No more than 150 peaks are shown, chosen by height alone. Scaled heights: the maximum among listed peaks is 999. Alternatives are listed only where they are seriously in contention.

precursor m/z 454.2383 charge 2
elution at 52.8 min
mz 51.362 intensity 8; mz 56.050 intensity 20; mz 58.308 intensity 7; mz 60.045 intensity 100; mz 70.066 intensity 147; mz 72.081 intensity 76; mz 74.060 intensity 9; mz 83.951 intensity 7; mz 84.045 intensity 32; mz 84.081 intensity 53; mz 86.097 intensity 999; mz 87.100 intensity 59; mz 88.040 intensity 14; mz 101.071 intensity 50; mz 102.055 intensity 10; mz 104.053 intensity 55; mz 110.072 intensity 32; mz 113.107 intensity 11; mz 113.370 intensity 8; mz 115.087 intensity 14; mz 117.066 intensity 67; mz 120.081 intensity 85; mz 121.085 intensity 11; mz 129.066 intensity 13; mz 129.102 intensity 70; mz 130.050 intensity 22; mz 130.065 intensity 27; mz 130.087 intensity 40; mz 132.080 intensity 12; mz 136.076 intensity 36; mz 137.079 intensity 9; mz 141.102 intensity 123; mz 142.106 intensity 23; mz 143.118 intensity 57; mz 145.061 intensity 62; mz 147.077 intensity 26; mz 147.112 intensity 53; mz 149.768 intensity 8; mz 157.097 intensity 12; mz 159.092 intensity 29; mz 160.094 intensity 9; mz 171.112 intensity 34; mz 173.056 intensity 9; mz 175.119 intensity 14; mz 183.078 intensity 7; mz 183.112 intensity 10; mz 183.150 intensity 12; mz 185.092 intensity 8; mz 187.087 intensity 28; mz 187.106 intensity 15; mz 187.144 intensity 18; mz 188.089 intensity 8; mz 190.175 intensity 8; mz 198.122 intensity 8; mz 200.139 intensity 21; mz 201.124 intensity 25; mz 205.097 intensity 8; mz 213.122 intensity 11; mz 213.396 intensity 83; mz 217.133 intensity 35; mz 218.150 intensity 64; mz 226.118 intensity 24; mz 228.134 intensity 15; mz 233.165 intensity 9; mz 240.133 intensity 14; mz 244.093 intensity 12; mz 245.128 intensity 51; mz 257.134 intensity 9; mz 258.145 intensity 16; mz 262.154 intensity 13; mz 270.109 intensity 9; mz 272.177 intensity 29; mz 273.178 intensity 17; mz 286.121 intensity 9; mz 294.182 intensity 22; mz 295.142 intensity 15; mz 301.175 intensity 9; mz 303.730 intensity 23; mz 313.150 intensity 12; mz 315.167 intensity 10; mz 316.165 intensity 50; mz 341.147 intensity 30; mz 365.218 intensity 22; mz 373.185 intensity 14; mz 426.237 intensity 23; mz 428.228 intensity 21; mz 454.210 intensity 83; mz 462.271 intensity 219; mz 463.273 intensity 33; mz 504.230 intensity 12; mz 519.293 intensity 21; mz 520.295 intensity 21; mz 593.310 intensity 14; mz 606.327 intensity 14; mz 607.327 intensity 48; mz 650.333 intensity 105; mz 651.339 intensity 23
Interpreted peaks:
60.045: a1
70.066: imm P
84.081: imm K-NH3
86.097: imm L/I
87.100: imm L/I iso1
104.053: imm M
117.066: a2
120.081: imm F
121.085: imm F iso1
129.102: y1-H2O
130.087: y1-NH3
143.118: int GL-CO
145.061: b2
147.112: y1
171.112: int GL
200.139: y2-H2O
201.124: y2-NH3
217.133: int PF-CO
218.150: y2
228.134: int GLG
240.133: b3-H2O
245.128: int PF
258.145: b3
286.121: int GMP
315.167: b4
316.165: int PFA
365.218: y3
462.271: y4
463.273: y4 iso1
593.310: y5
650.333: y6
651.339: y6 iso1
Peptide matches:
#1 SGLGMPFAK (prob. 0.99)
Elemental formula: C41H66N10O11S
Share of listed intensity explained: 65%
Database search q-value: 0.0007
Cleavage: one end was not made by the enzyme
Order taken from the database: S1-G2

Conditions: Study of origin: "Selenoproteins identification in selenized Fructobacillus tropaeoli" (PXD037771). Sample: Fructobacillus tropaeoli. Conditions of this sample: strain: CRL 2034; material: cell-free extract; medium: MRSf; time: 24 h growth; extract: size-exclusion chromatography selenium peak fraction, trypsin digest. Proteolysis was carried out with trypsin. These are HCD spectra acquired on Q Exactive HF.